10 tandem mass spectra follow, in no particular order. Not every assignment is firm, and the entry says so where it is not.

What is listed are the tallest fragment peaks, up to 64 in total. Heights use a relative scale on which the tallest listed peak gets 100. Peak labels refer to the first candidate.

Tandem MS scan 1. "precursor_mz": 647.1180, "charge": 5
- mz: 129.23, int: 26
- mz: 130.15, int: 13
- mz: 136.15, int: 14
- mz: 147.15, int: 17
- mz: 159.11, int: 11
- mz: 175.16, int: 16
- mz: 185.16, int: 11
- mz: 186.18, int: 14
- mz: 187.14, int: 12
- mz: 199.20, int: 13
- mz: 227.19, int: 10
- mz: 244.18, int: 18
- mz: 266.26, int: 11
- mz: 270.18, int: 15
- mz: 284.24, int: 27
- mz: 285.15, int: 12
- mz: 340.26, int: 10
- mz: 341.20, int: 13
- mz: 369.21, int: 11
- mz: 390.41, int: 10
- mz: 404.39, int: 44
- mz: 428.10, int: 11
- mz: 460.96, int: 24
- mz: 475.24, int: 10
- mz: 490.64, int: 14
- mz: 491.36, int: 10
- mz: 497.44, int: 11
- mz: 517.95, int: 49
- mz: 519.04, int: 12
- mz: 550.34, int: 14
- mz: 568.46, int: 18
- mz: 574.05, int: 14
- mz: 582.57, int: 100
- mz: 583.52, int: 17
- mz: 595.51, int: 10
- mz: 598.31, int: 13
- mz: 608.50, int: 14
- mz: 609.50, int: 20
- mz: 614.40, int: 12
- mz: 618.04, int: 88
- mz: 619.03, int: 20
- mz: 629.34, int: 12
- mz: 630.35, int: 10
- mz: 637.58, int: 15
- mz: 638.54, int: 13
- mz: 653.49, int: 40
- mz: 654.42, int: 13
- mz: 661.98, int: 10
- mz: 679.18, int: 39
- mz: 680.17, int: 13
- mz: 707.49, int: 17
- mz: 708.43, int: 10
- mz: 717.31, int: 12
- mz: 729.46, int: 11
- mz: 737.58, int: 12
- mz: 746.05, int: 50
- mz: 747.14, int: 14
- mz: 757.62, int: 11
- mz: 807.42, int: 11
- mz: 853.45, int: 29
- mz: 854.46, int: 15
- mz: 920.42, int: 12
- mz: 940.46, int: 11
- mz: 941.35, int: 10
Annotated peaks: 147.15 -> y1, 284.24 -> y2, 598.31 -> y5, 853.45 -> y8, 940.46 -> y9, 707.49 -> y14²⁺, 550.34 -> b4, 340.26 -> b5²⁺, 807.42 -> b6, 404.39 -> b6²⁺, 920.42 -> b7, 460.96 -> b7²⁺, 517.95 -> b8²⁺, 582.57 -> b9²⁺, 618.04 -> b10²⁺, 653.49 -> b11²⁺, 746.05 -> b13²⁺, 129.23 -> a1 or y1-H2O, 679.18 -> y13²⁺ or b5, 854.46 -> y8 iso1
Peptide candidates:
- RQQHEQLNEAAQGILTGPGDM(+15.99)SPSASQVHK as its M+1 isotope | 0.99

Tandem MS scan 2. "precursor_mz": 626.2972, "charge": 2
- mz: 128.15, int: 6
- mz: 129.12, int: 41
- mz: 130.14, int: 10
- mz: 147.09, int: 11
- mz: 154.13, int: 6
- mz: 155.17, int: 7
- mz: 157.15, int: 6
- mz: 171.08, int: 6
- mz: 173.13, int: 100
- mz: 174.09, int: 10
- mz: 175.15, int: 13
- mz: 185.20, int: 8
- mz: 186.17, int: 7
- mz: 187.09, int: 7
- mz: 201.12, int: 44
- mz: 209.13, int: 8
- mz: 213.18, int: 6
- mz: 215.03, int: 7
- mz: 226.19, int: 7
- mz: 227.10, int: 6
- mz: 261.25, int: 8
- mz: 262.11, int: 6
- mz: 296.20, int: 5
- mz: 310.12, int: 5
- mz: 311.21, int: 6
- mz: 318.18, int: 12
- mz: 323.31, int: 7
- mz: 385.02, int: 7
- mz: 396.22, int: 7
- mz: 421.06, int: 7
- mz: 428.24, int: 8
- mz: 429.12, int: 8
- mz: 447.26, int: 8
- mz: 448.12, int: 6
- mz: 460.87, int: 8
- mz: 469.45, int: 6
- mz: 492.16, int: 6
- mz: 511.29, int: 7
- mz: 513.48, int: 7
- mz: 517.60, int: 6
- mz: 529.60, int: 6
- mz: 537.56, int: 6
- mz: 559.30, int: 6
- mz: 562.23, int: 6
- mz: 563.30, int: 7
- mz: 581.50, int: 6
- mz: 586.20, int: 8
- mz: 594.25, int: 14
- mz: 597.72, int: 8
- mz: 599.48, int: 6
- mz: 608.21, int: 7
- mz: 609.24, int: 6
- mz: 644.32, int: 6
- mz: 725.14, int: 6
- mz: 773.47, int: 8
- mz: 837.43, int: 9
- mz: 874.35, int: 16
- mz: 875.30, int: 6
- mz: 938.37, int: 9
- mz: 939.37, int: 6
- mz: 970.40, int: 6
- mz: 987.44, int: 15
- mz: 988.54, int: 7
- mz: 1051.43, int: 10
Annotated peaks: 147.09 -> y1, 261.25 -> y2, 318.18 -> y3, 447.26 -> y4, 594.25 -> y5, 837.43 -> y7, 938.37 -> y8, 1051.43 -> y9, 201.12 -> b2, 129.12 -> y1-H2O, 429.12 -> y4-H2O, 460.87 -> y8-H2O²⁺, 296.20 -> b3-H2O, 173.13 -> a2, 939.37 -> y8 iso1
Peptide candidates:
- TVITENM(+15.99)EGNK | 0.99

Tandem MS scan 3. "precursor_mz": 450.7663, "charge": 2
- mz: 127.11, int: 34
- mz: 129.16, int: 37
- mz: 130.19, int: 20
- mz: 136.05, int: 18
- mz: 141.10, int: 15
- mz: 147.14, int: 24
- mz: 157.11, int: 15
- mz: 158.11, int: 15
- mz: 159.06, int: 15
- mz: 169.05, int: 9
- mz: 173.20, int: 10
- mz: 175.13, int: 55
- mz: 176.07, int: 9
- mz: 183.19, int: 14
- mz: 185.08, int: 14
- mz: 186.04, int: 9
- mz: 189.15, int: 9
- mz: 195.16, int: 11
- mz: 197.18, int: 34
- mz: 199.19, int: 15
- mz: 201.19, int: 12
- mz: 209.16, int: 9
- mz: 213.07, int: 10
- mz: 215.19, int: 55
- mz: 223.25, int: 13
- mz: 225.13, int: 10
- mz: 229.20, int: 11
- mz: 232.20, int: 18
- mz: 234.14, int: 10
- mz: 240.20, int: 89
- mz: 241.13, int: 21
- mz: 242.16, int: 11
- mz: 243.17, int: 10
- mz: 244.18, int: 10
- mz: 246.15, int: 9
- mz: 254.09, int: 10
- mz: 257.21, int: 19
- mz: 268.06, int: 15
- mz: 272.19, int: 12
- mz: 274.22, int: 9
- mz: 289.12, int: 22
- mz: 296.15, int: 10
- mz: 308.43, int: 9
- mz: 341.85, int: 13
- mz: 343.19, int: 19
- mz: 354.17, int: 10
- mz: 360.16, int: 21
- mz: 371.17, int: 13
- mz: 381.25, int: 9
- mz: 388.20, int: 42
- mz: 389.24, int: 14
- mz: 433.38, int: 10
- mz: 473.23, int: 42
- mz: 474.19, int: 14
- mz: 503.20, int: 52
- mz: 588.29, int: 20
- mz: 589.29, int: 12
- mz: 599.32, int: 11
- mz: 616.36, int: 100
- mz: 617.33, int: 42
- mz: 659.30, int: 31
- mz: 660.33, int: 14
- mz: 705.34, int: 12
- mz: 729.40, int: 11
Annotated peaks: 175.13 -> y1, 232.20 -> y2, 360.16 -> y3, 473.23 -> y4, 588.29 -> y5, 659.30 -> y6, 343.19 -> y3-NH3, 225.13 -> b2-NH3, 296.15 -> b3-NH3, 474.19 -> y4 iso1, 660.33 -> y6 iso1
Peptide candidates:
- K(+42.01)AADIKGR | 0.70
- (+42.01)-KAADIKGR | 0.25
Localization is not certain.

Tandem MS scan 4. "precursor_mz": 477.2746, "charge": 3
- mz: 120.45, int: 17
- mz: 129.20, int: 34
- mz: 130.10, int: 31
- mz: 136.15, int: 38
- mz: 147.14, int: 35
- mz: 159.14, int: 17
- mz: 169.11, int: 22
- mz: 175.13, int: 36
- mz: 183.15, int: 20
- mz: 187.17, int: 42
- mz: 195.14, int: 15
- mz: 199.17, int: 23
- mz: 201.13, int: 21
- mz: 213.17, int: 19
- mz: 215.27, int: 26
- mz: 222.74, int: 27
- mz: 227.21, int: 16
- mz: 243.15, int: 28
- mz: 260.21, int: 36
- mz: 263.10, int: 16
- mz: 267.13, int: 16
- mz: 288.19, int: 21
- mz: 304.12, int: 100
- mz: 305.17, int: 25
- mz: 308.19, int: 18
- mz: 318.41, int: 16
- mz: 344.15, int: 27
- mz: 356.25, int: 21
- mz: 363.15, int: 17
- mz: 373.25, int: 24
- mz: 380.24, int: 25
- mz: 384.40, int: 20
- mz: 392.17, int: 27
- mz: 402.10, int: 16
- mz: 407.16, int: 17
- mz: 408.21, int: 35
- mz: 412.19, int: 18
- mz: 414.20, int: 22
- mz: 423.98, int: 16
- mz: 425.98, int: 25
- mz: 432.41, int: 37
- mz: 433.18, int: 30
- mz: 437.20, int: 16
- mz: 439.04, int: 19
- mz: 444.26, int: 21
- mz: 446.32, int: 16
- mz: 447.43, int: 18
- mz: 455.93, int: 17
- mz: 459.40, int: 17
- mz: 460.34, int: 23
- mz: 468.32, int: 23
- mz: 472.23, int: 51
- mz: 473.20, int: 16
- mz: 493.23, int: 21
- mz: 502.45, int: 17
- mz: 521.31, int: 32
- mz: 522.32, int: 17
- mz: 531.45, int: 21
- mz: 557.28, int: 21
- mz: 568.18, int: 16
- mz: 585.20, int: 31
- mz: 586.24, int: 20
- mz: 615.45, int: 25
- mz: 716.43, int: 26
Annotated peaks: 147.14 -> y1, 260.21 -> y2, 373.25 -> y3, 187.17 -> y3²⁺, 502.45 -> y4, 615.45 -> y5, 716.43 -> y6, 304.12 -> b2, 201.13 -> b3²⁺, 472.23 -> b4, 408.21 -> b7²⁺, 243.15 -> y2-NH3, 356.25 -> y3-NH3, 129.20 -> a1, 444.26 -> a4, 557.28 -> a5, 473.20 -> b4 iso1
Peptide candidates:
- RM(+15.99)PALETLEILK | 0.99

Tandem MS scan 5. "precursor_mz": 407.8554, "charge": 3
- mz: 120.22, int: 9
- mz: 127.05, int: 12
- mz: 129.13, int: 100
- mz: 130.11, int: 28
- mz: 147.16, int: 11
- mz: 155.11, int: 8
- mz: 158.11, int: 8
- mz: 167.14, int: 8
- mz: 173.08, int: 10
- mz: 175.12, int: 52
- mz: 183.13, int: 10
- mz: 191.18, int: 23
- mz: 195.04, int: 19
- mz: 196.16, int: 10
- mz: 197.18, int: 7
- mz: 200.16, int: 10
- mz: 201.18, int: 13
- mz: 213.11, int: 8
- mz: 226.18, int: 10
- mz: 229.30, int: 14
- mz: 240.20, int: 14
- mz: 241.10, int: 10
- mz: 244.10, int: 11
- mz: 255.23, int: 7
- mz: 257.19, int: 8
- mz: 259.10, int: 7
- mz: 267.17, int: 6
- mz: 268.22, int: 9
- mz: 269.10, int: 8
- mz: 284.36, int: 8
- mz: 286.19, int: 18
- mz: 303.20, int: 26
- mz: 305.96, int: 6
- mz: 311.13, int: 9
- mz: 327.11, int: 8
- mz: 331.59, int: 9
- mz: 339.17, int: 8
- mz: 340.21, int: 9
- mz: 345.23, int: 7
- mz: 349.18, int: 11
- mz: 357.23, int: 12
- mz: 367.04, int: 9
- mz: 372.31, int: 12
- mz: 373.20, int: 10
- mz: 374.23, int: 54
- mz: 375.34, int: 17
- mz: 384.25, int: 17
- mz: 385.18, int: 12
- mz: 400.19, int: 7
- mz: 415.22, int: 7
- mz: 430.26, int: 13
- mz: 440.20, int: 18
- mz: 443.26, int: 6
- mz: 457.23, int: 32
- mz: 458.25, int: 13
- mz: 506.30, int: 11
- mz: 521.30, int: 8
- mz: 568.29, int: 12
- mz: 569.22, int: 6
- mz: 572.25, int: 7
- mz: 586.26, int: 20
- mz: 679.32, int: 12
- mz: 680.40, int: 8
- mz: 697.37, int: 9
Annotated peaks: 175.12 -> y1, 303.20 -> y2, 374.23 -> y3, 521.30 -> y4, 200.16 -> b2, 257.19 -> b3, 129.13 -> b3²⁺, 372.31 -> b4, 443.26 -> b5, 572.25 -> b6, 158.11 -> y1-NH3, 357.23 -> y3-NH3, 183.13 -> b2-NH3, 375.34 -> y3 iso1
Peptide candidates:
- AKGDAEEM(+15.99)AQR | 0.99

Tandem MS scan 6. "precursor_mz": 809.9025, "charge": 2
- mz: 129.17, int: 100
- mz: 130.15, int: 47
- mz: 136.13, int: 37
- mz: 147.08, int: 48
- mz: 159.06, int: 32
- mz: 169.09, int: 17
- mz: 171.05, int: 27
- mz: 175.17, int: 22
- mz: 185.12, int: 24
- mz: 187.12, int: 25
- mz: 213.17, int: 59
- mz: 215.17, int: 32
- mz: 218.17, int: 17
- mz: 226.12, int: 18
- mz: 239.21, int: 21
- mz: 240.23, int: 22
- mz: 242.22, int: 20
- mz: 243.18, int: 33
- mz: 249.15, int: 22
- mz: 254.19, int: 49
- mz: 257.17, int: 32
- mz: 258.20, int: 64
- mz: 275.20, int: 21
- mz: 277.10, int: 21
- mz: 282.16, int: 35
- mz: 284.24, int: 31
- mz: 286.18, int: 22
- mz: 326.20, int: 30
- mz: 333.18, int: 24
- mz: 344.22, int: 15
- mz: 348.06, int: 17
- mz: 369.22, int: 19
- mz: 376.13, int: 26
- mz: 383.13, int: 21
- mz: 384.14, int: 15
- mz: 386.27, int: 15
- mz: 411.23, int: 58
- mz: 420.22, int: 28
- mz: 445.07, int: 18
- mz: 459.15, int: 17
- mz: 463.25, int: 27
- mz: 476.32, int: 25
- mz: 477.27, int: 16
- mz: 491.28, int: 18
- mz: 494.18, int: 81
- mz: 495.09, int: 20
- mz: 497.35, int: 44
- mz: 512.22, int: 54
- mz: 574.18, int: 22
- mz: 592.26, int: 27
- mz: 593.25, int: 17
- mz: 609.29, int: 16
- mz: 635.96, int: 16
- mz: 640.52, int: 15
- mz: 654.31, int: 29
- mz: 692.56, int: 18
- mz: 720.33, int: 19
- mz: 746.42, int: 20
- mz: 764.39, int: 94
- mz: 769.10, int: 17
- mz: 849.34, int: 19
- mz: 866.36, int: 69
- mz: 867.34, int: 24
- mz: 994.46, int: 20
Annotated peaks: 147.08 -> y1, 275.20 -> y2, 491.28 -> y4, 654.31 -> y5, 866.36 -> y7, 994.46 -> y8, 169.09 -> b2, 282.16 -> b3, 411.23 -> b4, 512.22 -> b5, 129.17 -> y1-H2O, 257.17 -> y2-H2O, 849.34 -> y7-NH3, 494.18 -> b5-H2O, 254.19 -> a3, 383.13 -> a4, 136.13 -> Imm-Y, 495.09 -> b5-H2O iso1, 867.34 -> y7 iso1
Peptide candidates:
- (-17.03)-QGLETLKPDYSEQK | 0.99

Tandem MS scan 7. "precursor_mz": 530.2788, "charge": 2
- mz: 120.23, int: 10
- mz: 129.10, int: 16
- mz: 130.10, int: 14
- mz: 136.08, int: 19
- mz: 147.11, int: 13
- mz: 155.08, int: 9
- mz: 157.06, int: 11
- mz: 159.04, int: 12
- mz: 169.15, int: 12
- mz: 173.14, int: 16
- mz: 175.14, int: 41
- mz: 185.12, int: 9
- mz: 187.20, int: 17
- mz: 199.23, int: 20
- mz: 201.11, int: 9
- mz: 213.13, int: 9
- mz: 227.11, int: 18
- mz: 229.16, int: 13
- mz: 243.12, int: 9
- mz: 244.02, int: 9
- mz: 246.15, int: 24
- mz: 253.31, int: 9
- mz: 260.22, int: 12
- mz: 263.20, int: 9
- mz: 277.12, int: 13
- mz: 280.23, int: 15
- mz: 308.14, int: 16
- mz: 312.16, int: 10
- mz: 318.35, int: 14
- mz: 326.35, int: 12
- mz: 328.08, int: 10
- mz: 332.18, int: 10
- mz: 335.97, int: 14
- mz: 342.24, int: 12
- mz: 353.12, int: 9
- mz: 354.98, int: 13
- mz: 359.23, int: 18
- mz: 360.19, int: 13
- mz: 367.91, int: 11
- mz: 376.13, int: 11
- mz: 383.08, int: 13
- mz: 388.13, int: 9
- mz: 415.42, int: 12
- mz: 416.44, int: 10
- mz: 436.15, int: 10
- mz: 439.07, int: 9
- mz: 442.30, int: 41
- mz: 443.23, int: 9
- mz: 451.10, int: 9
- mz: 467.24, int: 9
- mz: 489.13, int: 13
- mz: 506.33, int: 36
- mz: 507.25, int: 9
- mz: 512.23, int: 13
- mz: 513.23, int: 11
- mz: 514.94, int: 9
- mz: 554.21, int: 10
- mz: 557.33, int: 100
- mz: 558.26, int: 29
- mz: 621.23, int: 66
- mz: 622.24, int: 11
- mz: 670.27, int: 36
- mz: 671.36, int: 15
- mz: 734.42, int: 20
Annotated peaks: 175.14 -> y1, 246.15 -> y2, 359.23 -> y3, 506.33 -> y4, 621.23 -> y5, 734.42 -> y6, 367.91 -> y6²⁺, 213.13 -> b2, 554.21 -> b5, 229.16 -> y2-NH3, 342.24 -> y3-NH3, 308.14 -> b3-H2O, 185.12 -> a2, 507.25 -> y4 iso1, 622.24 -> y5 iso1
Peptide candidates:
- (-17.03)-QTLLDM(+15.99)IAR | 0.99

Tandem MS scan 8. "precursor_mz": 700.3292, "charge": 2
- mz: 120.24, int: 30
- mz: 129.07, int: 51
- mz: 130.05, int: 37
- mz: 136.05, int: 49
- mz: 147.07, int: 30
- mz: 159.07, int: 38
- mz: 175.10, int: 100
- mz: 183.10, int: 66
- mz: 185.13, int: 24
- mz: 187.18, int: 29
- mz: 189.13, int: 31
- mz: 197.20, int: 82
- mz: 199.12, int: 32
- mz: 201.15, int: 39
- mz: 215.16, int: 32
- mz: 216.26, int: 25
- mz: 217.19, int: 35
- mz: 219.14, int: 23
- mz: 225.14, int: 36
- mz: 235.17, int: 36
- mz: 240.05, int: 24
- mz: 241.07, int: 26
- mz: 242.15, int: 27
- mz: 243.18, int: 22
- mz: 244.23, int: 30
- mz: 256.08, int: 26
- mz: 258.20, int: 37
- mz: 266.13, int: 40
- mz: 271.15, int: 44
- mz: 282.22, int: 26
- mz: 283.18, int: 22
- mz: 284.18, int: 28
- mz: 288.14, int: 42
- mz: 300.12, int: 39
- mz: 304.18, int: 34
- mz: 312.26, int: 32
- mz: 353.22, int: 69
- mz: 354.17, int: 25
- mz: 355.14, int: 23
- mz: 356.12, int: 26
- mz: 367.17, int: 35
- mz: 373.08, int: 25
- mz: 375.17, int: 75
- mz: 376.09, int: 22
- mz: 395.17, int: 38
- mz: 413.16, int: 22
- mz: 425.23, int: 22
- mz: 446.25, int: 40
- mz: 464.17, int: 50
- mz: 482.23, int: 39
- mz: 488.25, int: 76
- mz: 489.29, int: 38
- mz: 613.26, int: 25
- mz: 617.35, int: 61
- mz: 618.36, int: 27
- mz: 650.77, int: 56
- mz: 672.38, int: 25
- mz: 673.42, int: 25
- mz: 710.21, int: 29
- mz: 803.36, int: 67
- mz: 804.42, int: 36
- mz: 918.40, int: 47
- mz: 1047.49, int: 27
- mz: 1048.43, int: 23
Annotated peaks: 175.10 -> y1, 304.18 -> y2, 375.17 -> y3, 488.25 -> y4, 617.35 -> y5, 803.36 -> y6, 918.40 -> y7, 1047.49 -> y8, 225.14 -> b2, 353.22 -> b3, 482.23 -> b4, 464.17 -> b4-H2O, 197.20 -> a2, 159.07 -> Imm-W, 376.09 -> y3 iso1, 618.36 -> y5 iso1, 804.42 -> y6 iso1, 1048.43 -> y8 iso1
Peptide candidates:
- (-17.03)-QIQEDWELAER | 0.99

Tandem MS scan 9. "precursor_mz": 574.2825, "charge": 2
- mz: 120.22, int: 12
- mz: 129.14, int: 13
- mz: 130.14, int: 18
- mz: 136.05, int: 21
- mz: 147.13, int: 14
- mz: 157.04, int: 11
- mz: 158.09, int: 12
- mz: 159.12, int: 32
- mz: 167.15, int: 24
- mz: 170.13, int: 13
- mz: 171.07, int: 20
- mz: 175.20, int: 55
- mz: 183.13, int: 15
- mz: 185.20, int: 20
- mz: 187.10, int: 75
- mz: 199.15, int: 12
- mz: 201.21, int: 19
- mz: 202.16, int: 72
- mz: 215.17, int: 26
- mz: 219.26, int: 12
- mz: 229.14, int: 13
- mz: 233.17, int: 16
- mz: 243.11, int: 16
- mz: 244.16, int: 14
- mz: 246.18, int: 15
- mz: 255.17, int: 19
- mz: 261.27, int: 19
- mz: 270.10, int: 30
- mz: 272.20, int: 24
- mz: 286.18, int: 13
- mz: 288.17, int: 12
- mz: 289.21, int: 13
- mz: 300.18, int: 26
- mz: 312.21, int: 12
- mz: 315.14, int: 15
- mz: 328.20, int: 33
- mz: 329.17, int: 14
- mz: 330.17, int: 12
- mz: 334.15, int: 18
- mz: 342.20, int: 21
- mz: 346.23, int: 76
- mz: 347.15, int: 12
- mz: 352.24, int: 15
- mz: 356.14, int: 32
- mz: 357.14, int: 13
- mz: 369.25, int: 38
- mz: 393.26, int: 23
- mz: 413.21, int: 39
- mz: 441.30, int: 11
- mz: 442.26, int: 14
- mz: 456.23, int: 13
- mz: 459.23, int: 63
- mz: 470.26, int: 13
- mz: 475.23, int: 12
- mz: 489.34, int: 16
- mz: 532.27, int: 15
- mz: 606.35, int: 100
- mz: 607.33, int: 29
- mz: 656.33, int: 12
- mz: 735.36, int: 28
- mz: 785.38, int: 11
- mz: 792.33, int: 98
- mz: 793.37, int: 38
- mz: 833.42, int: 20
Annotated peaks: 175.20 -> y1, 289.21 -> y2, 346.23 -> y3, 459.23 -> y4, 606.35 -> y5, 735.36 -> y6, 792.33 -> y7, 243.11 -> b2, 356.14 -> b3, 413.21 -> b4, 158.09 -> y1-NH3, 441.30 -> y4-H2O, 442.26 -> y4-NH3, 785.38 -> b7-NH3, 215.17 -> a2, 328.20 -> a3, 120.22 -> Imm-F, 607.33 -> y5 iso1, 793.37 -> y7 iso1
Peptide candidates:
- (-17.03)-QMIGEFLGNR | 0.99

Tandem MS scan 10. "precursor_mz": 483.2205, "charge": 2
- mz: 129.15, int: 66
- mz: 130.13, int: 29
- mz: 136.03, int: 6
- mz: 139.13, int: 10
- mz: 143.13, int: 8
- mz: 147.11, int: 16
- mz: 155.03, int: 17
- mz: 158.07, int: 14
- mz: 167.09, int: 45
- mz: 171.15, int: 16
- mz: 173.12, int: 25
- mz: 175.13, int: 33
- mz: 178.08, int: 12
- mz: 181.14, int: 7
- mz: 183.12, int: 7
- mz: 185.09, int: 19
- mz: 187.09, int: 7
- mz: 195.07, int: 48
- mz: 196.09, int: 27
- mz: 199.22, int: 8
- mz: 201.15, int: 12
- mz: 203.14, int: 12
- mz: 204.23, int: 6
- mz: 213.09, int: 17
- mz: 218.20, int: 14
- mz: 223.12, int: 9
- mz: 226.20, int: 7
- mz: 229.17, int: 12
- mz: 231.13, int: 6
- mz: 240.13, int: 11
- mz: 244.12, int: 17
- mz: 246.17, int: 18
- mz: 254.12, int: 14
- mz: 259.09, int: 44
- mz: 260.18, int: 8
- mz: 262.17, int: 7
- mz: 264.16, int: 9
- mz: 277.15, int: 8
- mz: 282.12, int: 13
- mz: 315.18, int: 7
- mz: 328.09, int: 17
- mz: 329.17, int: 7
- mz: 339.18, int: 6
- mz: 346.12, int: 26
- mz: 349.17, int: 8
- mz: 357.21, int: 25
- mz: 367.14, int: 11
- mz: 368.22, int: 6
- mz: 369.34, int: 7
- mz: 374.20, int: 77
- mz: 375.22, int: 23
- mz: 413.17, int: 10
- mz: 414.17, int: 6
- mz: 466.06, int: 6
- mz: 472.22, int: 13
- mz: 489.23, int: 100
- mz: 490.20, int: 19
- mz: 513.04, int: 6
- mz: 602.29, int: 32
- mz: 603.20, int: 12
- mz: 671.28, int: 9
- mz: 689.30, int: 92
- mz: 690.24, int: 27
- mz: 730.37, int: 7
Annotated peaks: 175.13 -> y1, 246.17 -> y2, 374.20 -> y3, 489.23 -> y4, 602.29 -> y5, 689.30 -> y6, 277.15 -> b2, 158.07 -> y1-NH3, 357.21 -> y3-NH3, 472.22 -> y4-NH3, 259.09 -> b2-H2O, 346.12 -> b3-H2O, 375.22 -> y3 iso1, 490.20 -> y4 iso1, 603.20 -> y5 iso1, 690.24 -> y6 iso1
Peptide candidates:
- EM(+15.99)SIDQAR | 0.99

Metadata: The sample derives from Mus musculus. Spectrometer: Orbitrap Fusion Lumos. Low-resolution MS/MS; allow 0.5 m/z on fragment masses.